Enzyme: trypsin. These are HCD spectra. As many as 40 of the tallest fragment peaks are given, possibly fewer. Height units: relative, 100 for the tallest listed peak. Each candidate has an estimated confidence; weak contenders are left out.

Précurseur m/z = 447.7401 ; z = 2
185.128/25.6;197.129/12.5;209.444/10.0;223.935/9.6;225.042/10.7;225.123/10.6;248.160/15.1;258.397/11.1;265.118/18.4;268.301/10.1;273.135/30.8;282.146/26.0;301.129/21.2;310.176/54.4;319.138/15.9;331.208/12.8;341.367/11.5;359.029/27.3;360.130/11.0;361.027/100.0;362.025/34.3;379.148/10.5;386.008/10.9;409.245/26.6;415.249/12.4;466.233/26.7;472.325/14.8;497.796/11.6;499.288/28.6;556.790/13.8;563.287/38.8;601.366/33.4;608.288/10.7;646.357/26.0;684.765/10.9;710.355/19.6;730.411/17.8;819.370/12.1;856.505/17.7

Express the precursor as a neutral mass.
It is 893.466 Da, since (m/z − 1.00728) × 2 gives that value.

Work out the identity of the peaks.
563.287 y5; 499.288 y5-64; 466.233 y4; 646.357 y6-64; 282.146 y5(2+); 185.128 b2; 710.355 y6; 248.160 y2

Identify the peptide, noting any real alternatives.
AIFPAM[Oxidation]TK
Confidence: confident, 99%

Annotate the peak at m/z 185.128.
The ion at m/z 185.128 is b2, corresponding to the first 2 residues (AI), charge 1+.

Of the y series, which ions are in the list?
y2, y4, y5 and y6.

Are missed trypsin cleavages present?
No site was missed.